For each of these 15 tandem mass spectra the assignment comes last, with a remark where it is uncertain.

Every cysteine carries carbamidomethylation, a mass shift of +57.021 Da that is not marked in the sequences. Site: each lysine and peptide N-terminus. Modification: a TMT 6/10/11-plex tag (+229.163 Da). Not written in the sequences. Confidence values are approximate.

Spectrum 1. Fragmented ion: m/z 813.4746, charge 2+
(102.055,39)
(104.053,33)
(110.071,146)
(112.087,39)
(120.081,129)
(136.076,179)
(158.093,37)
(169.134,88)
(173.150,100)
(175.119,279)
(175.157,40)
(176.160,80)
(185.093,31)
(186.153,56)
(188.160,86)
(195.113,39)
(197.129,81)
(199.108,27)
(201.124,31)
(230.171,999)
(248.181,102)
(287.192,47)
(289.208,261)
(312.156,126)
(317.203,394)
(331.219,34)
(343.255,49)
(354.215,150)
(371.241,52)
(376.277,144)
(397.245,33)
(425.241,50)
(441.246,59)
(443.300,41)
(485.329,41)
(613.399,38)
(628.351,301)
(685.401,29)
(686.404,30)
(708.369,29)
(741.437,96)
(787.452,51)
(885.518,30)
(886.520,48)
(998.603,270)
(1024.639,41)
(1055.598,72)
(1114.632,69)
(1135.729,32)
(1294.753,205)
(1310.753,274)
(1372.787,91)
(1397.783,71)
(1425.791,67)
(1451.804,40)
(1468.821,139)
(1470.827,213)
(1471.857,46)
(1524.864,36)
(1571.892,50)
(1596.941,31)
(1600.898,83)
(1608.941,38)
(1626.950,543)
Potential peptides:
1) SPVDIVTGGISPVR (99%)
Labelled peaks: 230.171 [tag ion], 317.203 [b1], 628.351 [b4], 175.119 [y1], 998.603 [y10], 289.208 [a1], 354.215 [y3-NH3], 312.156 [int PVD], 741.437 [b5], 1055.598 [b9], 441.246 [y4-NH3], 371.241 [y3], 425.241 [int PVDI], 485.329 [a3], 112.087 [Imm-R-NH3], 158.093 [y1-NH3], 397.245 [int ISPV], 885.518 [y9], 685.401 [y7]

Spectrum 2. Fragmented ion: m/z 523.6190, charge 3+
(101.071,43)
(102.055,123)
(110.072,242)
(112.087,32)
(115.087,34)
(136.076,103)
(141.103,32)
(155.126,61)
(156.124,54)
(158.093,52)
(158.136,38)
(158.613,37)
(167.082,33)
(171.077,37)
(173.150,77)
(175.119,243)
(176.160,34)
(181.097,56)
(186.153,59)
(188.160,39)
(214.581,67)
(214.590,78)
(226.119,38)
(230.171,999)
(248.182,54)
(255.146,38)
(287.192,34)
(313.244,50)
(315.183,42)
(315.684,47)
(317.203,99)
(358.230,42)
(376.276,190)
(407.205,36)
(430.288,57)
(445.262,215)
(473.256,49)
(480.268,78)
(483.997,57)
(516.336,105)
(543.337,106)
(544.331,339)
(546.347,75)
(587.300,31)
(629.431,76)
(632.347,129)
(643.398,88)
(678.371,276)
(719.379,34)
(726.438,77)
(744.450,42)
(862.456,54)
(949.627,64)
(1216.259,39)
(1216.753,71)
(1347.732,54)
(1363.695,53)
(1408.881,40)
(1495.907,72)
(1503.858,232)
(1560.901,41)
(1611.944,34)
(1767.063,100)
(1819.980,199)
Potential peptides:
1) TNVVTM(ox)PTAHPR (99%)
Labelled peaks: 230.171 [tag ion], 544.331 [b3], 678.371 [y6], 175.119 [y1], 110.072 [Imm-H], 445.262 [b2], 516.336 [a3], 643.398 [b4], 480.268 [y4], 726.438 [b5-H2O], 862.456 [y8-CH4SO], 158.093 [y1-NH3], 744.450 [b5], 255.146 [y2-NH3], 407.205 [int PTAH], 112.087 [Imm-R-NH3]

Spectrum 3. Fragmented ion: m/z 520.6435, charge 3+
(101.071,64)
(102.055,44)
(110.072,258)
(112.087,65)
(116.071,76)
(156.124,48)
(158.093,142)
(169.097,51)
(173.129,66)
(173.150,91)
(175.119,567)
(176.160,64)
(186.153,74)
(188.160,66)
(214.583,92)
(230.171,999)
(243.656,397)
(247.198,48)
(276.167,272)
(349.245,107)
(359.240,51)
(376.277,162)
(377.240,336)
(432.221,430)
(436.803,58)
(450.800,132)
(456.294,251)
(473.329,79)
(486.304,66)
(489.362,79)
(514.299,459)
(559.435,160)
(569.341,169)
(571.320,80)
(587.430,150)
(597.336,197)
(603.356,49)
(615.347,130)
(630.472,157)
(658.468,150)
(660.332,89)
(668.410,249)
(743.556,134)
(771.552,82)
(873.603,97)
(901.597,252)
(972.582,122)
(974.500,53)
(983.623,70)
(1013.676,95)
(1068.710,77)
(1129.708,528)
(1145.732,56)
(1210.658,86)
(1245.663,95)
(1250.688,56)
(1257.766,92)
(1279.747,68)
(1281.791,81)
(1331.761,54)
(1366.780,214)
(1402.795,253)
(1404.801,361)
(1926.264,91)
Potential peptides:
1) KALELDQER (99%)
Labelled peaks: 230.171 [tag ion], 175.119 [y1], 432.221 [y3], 559.435 [a1], 630.472 [a2], 658.468 [b2], 587.430 [b1], 158.093 [y1-NH3], 743.556 [a3], 450.800 [b4²⁺], 1013.676 [b5], 660.332 [y5], 771.552 [b3], 112.087 [Imm-R-NH3], 101.071 [Imm-Q], 102.055 [Imm-E]

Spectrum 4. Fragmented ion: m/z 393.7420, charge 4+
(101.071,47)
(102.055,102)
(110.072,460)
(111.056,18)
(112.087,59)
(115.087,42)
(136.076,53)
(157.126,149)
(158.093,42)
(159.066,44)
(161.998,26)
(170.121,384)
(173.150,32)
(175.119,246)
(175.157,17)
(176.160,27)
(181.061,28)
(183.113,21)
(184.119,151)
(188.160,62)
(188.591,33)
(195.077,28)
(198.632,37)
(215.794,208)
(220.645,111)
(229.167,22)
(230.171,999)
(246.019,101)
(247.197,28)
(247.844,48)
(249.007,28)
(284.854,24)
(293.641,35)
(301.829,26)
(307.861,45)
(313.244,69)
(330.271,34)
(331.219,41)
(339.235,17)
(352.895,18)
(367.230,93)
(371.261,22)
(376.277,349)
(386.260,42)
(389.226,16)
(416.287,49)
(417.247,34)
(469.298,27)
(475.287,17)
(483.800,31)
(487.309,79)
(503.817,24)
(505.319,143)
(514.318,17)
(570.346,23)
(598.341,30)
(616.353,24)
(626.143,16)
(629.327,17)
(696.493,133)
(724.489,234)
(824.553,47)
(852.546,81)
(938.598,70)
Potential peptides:
1) HKQNTEK (99%)
Labelled peaks: 230.171 [tag ion], 110.072 [Imm-H], 376.277 [y1], 724.489 [b2], 184.119 [b1²⁺], 505.319 [y2], 696.493 [a2], 102.055 [Imm-E], 367.230 [b1], 852.546 [b3], 487.309 [y2-H2O], 101.071 [Imm-Q], 824.553 [a3], 483.800 [b4²⁺], 284.854 [b3³⁺], 475.287 [b4-NH3²⁺], 339.235 [a1]

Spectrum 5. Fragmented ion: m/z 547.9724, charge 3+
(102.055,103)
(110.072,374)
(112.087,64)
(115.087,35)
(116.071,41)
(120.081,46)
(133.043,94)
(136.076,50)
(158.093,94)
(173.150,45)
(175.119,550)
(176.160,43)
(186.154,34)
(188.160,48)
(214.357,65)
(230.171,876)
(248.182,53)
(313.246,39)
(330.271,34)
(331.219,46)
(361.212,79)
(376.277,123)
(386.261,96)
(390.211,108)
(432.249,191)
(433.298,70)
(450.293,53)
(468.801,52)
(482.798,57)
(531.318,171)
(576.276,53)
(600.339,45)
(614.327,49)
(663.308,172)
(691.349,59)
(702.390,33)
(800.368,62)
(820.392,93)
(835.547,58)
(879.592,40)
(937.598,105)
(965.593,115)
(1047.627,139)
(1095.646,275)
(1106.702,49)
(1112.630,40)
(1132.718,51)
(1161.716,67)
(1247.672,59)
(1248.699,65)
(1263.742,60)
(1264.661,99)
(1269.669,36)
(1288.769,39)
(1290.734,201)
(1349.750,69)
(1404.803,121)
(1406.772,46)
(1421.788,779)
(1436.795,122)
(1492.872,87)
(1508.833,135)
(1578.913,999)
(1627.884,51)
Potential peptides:
1) TFKEM(ox)LQDR (90%)
Labelled peaks: 230.171 [tag ion], 175.119 [y1], 1047.627 [b5-CH4SO], 102.055 [Imm-E], 158.093 [y1-NH3], 112.087 [Imm-R-NH3], 835.547 [b3], 482.798 [b4²⁺], 450.293 [a2], 614.327 [y5-CH4SO], 120.081 [Imm-F], 331.219 [b1], 1288.769 [b7-CH4SO]

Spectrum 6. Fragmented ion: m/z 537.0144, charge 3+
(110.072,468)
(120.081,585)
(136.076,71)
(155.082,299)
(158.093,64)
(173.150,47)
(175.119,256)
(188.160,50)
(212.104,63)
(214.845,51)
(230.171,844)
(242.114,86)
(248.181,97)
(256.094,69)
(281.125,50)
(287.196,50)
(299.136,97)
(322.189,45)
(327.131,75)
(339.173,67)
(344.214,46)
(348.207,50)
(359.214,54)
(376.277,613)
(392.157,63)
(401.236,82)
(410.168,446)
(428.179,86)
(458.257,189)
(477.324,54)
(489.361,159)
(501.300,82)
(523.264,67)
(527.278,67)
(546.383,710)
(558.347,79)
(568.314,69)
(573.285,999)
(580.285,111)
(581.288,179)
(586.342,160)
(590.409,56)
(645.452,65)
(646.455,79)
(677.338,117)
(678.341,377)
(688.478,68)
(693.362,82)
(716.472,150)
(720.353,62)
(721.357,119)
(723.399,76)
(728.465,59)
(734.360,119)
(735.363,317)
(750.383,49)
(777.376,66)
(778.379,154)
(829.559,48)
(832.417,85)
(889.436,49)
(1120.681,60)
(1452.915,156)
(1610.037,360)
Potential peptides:
1) KEIYQIK (65%)
Labelled peaks: 230.171 [tag ion], 376.277 [y1], 489.361 [y2], 716.472 [b2], 136.076 [Imm-Y], 688.478 [a2], 1120.681 [b5], 829.559 [b3]

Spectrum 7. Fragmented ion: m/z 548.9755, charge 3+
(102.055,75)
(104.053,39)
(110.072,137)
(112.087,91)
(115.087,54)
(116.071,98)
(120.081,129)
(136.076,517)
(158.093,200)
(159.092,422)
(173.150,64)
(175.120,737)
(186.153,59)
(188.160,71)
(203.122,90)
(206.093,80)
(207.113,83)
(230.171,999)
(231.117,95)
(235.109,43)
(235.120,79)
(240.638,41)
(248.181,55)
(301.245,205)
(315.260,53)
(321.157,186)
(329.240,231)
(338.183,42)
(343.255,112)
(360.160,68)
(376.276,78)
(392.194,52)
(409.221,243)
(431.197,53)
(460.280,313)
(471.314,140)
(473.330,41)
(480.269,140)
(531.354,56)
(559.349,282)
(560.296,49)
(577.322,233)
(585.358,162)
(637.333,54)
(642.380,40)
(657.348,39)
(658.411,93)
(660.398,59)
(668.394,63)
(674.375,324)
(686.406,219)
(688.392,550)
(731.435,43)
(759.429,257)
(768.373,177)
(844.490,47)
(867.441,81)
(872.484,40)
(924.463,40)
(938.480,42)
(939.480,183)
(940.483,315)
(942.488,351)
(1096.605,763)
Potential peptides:
1) IQNTWVPPPHAR (99%)
Labelled peaks: 230.171 [tag ion], 175.120 [y1], 159.092 [Imm-W], 674.375 [y6], 577.322 [y5], 686.406 [b4], 158.093 [y1-NH3], 585.358 [b3], 471.314 [b2], 480.269 [y4], 110.072 [Imm-H], 343.255 [b1], 658.411 [a4], 112.087 [Imm-R-NH3], 668.394 [b4-H2O], 315.260 [a1], 560.296 [y5-NH3], 844.490 [a5], 240.638 [y4²⁺], 872.484 [b5], 657.348 [y6-NH3]

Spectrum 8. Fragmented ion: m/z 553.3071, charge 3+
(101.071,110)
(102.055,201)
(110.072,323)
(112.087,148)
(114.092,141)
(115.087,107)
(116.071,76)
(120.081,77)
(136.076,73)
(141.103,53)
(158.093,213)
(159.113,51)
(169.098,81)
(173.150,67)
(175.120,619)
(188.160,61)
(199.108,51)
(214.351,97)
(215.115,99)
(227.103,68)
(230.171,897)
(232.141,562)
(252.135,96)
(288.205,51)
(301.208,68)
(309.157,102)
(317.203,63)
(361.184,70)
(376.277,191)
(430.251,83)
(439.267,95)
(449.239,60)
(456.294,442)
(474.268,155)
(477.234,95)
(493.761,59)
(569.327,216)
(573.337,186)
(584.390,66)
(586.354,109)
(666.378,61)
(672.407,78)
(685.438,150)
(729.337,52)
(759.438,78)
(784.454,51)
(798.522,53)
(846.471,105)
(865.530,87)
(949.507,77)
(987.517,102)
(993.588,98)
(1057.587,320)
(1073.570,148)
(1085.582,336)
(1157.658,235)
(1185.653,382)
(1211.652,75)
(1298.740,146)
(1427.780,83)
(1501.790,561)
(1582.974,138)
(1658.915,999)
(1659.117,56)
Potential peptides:
1) AERPESSVVLEGR (99%)
Labelled peaks: 230.171 [tag ion], 175.120 [y1], 232.141 [y2], 1085.582 [b8], 1057.587 [a8], 569.327 [b3-NH3], 158.093 [y1-NH3], 102.055 [Imm-E], 573.337 [y5], 474.268 [y4], 112.087 [Imm-R-NH3], 586.354 [b3], 846.471 [y8], 215.115 [y2-NH3], 430.251 [b2], 672.407 [y6], 759.438 [y7], 1211.652 [y11-NH3], 361.184 [y3], 301.208 [b1], 666.378 [b4-NH3], 493.761 [b7²⁺]

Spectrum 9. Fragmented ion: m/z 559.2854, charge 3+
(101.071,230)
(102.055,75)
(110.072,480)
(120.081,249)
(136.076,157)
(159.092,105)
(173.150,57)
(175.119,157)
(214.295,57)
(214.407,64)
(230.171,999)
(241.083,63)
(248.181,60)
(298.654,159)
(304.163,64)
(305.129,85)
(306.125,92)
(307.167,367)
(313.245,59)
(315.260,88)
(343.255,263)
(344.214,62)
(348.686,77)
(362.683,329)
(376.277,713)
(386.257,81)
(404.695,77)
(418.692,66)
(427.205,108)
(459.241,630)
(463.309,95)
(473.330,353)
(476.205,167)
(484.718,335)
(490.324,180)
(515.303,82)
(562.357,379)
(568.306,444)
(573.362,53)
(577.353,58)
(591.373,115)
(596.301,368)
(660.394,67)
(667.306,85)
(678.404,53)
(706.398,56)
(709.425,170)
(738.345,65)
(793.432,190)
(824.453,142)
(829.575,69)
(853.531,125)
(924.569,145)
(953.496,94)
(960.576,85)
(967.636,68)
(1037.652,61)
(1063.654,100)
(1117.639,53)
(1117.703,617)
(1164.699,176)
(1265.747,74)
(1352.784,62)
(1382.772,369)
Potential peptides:
1) LQHPCSSAVYER (90%)
Labelled peaks: 230.171 [tag ion], 110.072 [Imm-H], 362.683 [y6²⁺], 343.255 [b1], 101.071 [Imm-Q], 175.119 [y1], 136.076 [Imm-Y], 315.260 [a1], 667.306 [y11²⁺], 102.055 [Imm-E], 304.163 [y2], 344.214 [b4-H2O²⁺]

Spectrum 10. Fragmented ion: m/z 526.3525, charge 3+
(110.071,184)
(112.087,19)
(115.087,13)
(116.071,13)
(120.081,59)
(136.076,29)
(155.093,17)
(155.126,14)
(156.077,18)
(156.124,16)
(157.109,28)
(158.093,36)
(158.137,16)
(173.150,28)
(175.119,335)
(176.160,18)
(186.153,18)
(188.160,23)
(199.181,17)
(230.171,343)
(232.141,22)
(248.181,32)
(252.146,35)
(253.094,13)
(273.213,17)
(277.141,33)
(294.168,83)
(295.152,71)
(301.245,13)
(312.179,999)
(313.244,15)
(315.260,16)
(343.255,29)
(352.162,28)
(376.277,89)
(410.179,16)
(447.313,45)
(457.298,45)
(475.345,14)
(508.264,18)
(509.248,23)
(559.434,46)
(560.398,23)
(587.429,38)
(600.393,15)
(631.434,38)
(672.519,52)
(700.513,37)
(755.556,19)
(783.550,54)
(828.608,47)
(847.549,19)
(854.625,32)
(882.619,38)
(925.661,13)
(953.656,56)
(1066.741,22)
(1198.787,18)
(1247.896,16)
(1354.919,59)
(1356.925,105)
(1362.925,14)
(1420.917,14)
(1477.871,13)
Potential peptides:
1) KLM(ox)VALAK (90%)
Labelled peaks: 230.171 [tag ion], 376.277 [y1], 953.656 [b5-CH4SO], 783.550 [b3-CH4SO], 672.519 [a2], 559.434 [a1], 447.313 [y2], 587.429 [b1], 882.619 [b4-CH4SO], 631.434 [y4], 700.513 [b2], 560.398 [y3], 1066.741 [b6-CH4SO], 847.549 [b3]

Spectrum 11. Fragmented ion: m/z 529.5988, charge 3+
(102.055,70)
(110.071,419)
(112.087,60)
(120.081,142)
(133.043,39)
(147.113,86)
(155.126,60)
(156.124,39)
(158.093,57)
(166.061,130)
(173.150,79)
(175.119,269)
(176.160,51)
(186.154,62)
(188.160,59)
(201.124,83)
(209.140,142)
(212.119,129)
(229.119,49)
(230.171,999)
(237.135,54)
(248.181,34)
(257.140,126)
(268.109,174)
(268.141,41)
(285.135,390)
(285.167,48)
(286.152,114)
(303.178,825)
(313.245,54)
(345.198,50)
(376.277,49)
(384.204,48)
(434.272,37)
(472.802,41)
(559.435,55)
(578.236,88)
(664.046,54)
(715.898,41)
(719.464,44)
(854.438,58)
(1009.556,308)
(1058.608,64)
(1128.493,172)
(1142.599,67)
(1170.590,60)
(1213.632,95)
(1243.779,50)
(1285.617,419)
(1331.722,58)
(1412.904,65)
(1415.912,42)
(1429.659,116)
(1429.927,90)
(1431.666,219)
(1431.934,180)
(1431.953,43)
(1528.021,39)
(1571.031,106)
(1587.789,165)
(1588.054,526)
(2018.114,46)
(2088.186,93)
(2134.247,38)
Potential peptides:
1) KCFDCDQR (90%)
Labelled peaks: 230.171 [tag ion], 303.178 [y2], 1009.556 [b4], 175.119 [y1], 120.081 [Imm-F], 286.152 [y2-NH3], 578.236 [y4], 112.087 [Imm-R-NH3], 158.093 [y1-NH3], 559.435 [a1], 285.167 [y2-H2O], 719.464 [a2], 133.043 [Imm-C(cam)]

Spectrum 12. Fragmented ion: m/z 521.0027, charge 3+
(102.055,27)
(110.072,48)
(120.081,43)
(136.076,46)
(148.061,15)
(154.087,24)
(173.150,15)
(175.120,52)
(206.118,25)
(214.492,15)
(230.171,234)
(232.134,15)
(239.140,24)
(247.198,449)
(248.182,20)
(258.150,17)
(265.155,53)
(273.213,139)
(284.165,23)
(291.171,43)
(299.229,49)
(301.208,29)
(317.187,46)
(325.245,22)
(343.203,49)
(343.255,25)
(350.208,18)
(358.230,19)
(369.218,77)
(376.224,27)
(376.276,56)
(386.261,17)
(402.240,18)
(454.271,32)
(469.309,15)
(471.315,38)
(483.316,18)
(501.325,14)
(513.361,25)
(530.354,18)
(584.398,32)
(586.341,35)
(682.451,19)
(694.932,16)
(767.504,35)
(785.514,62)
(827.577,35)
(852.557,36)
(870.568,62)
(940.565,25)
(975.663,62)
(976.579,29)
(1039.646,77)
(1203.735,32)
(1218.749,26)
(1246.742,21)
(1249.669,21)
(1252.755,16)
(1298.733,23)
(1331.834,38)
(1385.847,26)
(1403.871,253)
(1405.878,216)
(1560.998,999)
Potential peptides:
1) LQDELKK (35%)
2) LQDKIEK (10%)
3) IQDKLEK (5%)
Labelled peaks under the best match: 1560.998 [parent], 230.171 [tag ion], 975.663 [y4], 376.276 [y1], 471.315 [b2], 586.341 [b3], 102.055 [Imm-E], 1218.749 [y6], 343.255 [b1]

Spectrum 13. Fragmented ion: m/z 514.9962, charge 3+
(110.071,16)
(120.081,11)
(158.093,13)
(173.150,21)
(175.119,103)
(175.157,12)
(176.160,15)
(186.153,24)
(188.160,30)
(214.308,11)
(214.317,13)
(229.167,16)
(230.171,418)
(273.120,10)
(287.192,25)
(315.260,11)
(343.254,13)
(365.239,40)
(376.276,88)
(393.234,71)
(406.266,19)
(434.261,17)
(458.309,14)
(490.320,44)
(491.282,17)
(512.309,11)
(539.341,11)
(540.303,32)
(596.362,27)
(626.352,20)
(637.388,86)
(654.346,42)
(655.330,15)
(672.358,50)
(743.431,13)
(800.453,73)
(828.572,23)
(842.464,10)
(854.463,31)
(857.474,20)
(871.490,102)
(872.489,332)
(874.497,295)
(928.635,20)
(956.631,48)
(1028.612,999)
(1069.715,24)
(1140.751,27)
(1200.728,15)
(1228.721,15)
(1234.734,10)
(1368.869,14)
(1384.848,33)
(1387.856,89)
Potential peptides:
1) IKQQIALDR (90%)
Labelled peaks: 230.171 [tag ion], 175.119 [y1], 956.631 [b4], 1140.751 [b6], 1069.715 [b5], 828.572 [b3], 928.635 [a4], 1200.728 [y8], 1368.869 [b8], 343.254 [b1], 158.093 [y1-NH3], 315.260 [a1], 273.120 [y2-NH3]

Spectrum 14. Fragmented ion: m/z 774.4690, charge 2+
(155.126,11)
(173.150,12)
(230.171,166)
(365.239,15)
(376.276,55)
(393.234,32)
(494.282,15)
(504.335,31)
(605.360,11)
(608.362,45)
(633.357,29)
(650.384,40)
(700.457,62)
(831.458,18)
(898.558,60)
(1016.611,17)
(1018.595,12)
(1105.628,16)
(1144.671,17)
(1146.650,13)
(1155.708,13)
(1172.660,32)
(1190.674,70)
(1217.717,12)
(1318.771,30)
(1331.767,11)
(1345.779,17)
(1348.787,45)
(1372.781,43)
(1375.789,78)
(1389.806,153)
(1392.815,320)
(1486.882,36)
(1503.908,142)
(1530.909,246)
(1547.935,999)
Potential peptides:
1) YTRPTPVQK (90%)
Labelled peaks: 1547.935 [parent], 230.171 [tag ion], 700.457 [y4], 898.558 [y6], 376.276 [y1], 650.384 [b3], 393.234 [b1], 1172.660 [b8], 504.335 [y2], 633.357 [b3-NH3], 831.458 [b5-NH3], 1144.671 [a8], 365.239 [a1], 494.282 [b2], 1155.708 [y8]

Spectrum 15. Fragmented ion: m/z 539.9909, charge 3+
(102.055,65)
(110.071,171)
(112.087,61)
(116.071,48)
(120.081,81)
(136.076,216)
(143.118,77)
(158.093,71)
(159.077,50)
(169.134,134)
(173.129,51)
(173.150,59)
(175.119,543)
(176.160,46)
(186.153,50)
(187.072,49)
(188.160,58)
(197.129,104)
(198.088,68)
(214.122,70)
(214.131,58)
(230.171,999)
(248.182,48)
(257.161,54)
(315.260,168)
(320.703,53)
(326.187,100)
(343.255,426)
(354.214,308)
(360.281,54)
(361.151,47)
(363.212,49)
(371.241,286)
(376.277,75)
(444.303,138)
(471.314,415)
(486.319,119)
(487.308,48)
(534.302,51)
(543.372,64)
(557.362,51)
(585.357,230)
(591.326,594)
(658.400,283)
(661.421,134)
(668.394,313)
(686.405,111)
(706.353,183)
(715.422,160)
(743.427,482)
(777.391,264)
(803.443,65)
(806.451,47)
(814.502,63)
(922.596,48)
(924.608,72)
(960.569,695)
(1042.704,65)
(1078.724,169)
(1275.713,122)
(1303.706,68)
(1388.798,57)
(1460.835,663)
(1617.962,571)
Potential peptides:
1) LTVDGLEKER (99%)
Labelled peaks: 230.171 [tag ion], 960.569 [y6], 1617.962 [parent], 175.119 [y1], 343.255 [b1], 658.400 [b4], 315.260 [a1], 715.422 [b5], 444.303 [b2], 661.421 [y3], 1275.713 [y9], 158.093 [y1-NH3], 102.055 [Imm-E], 543.372 [b3], 112.087 [Imm-R-NH3]

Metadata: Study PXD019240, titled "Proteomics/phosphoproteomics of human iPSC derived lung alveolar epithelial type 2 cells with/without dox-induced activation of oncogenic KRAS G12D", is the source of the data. Sample source (organism): Homo sapiens. Proteins were cut into peptides with trypsin. Instrument of acquisition: Q Exactive HF-X. Fragment m/z values are singly charged equivalents where a charge could be assigned, and as recorded otherwise.